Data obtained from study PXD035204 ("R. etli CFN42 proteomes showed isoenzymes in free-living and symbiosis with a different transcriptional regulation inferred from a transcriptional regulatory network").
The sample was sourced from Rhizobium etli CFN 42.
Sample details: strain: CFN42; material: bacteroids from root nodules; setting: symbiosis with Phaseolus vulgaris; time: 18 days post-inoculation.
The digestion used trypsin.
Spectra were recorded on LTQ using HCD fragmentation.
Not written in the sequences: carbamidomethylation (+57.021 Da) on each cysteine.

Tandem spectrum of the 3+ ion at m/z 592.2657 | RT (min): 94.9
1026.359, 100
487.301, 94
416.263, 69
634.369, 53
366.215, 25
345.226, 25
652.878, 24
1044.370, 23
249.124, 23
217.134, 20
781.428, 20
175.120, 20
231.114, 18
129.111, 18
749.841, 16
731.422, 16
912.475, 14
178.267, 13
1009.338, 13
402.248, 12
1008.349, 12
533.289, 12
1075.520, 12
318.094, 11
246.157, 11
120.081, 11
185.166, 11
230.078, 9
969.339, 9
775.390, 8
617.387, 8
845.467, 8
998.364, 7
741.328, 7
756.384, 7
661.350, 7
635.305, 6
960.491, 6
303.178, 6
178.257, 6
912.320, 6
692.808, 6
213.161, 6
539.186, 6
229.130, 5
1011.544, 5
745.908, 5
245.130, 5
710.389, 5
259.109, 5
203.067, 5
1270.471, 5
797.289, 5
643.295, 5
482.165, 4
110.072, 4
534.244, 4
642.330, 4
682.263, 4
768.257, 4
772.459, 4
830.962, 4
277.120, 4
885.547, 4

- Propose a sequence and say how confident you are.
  {"EFNDGHDDGGPFAAVAR": "secure, 99%"}

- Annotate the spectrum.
  y_1 +R = 175.120, y_2 +A = 246.157, y_3 +V = 345.226, y_4 +A = 416.263, y_5 +A = 487.301, y_6 +F = 634.369, y_7 +P = 731.422, y_7++ = 366.215, y_9 +GG = 845.467, y_10 +D = 960.491, y_11 +D = 1075.520, y_13++ +GH = 635.305, y_15++ +ND = 749.841, b_2 +EF = 277.120, b_10 = 1044.370, y_2-NH3 = 229.130, y_15-NH3++ = 741.328, b_2-H2O = 259.109, b_6-H2O = 682.263, b_7-H2O = 797.289, b_8-H2O = 912.320, b_9-H2O = 969.339, b_10-H2O = 1026.359, b_12-H2O = 1270.471, a_2 = 249.124, internal PF-CO = 217.134, internal ND = 230.078, internal PF = 245.130, Imm-H = 110.072, Imm-F = 120.081

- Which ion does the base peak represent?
  Peak at m/z 1026.359, assigned b_10-H2O: the first 10 residues (EFNDGHDDGG), charge 1+ after loss of water.

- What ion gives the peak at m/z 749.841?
  m/z 749.841 is identified as y_15++, representing the last 15 residues (NDGHDDGGPFAAVAR), charge 2+.

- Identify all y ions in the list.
  y1, y2, y3, y4, y5, y6, y7, y9, y10, y11, y13 and y15.